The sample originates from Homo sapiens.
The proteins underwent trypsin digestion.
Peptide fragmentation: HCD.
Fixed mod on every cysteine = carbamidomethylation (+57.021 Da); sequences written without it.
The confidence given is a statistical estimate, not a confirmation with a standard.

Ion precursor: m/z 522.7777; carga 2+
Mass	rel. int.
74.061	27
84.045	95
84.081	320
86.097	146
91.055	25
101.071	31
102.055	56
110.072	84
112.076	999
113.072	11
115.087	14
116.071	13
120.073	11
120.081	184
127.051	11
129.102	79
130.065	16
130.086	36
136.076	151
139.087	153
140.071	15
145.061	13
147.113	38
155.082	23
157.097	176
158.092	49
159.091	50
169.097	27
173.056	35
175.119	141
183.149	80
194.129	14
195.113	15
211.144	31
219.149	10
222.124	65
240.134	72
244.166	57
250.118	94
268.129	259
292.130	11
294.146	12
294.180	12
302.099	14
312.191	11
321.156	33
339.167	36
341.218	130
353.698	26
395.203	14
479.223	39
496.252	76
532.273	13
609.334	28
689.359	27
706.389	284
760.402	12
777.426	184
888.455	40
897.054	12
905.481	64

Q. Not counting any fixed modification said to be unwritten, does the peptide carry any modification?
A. Yes, it is modified: acetylation on the N-terminus.

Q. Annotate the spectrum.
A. {"y1": 175.12, "y3": 395.20, "y4": 496.25, "y5": 609.33, "y6": 706.39, "y6++": 353.70, "y7": 777.43, "y8": 905.48, "b1": 140.07, "b2": 268.13, "b3": 339.17, "y1-NH3": 158.09, "y4-NH3": 479.22, "y7-NH3": 760.40, "y8-NH3": 888.46, "b2-H2O": 250.12, "b3-H2O": 321.16, "b5-NH3": 532.27, "b7-H2O": 689.36, "a1": 112.08, "a2": 240.13, "int AP": 169.10, "int PI-CO": 183.15, "int PI": 211.14, "int PIT-H2O": 294.18, "int PIT": 312.19, "imm T": 74.06, "imm Q-NH3": 84.05, "imm L/I": 86.10, "imm Q": 101.07, "imm Y": 136.08}

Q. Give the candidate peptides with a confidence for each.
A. [+42.0106]-PQAPITGYR
Match confidence: firm
Other candidates: none in contention

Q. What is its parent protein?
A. Fibronectin (FN1, P02751), residues 834 to 842.

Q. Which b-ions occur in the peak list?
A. b1, b2 and b3.

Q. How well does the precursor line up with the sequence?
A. That is an error of +0.8 ppm, since the calculated m/z is 522.7773.

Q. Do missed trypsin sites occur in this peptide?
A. Count: 0.